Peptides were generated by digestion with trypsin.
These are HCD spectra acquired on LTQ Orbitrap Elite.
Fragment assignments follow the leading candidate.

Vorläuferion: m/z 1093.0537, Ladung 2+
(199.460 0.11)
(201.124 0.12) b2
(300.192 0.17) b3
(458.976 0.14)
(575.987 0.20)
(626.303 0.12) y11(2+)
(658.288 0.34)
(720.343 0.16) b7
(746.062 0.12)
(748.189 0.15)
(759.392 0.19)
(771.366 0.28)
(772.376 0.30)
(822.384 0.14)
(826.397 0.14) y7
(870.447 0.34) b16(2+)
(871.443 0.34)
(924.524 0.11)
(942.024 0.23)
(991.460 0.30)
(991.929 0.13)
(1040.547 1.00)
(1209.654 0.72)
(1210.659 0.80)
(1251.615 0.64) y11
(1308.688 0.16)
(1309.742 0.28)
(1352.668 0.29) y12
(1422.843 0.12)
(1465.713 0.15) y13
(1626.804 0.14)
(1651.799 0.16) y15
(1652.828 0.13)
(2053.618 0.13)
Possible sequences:
- SLVYAGELTPVQTEH(+57.02)GDGVR | 25%
- SLVYAGELTPVQTE(+57.02)HGDGVR | 5%
Observed mass: 2184.093 Da